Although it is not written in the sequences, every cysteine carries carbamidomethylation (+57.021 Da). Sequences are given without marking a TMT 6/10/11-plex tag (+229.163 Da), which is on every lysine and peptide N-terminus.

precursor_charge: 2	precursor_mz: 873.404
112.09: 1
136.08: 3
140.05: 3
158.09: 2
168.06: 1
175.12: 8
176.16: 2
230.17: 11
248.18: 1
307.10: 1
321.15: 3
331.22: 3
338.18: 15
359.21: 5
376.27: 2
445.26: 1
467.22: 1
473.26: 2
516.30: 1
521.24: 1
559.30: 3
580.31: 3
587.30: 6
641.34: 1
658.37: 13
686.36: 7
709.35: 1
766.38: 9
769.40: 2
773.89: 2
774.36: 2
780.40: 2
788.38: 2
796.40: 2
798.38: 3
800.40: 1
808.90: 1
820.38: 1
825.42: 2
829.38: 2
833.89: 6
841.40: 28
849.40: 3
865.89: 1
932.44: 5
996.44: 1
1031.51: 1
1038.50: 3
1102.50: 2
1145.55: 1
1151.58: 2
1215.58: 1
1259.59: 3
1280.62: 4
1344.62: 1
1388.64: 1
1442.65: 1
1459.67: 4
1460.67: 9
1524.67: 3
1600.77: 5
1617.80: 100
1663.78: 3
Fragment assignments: 175.12 -> y1, 338.18 -> y2, 467.22 -> y3, 580.31 -> y4, 709.35 -> y5, 359.21 -> b1, 473.26 -> b2, 587.30 -> b3, 686.36 -> b4, 158.09 -> y1-NH3, 321.15 -> y2-NH3, 849.40 -> y7-CH4SO, 996.44 -> y8-CH4SO, 769.40 -> b5-CH4SO, 1102.50 -> b8-CH4SO, 1215.58 -> b9-CH4SO, 1344.62 -> b10-CH4SO, 331.22 -> a1, 445.26 -> a2, 559.30 -> a3, 658.37 -> a4, 841.40 -> p-CH4SO++, 112.09 -> R-NH3 immonium, 136.08 -> Y immonium, 230.17 -> intact tag
Rank 1: ENNVM(ox)GM(ox)ELEYR
Estimated confidence: 0.99
Calculated monoisotopic mass: 1744.7963 Da; Intensity explained: 40%; Bond coverage: 9 of 11; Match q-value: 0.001; Taxon: Nematostella vectensis; Observed mass: 1744.793 Da; Stretches of unproven order: M5-M7

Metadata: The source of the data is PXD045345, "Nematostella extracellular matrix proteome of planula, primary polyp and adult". The sample was prepared from Nematostella vectensis. Experimental condition: material: decellularized mesoglea (extracellular matrix). Digestion of the proteins employed trypsin. Mass spectrometer used: Q Exactive.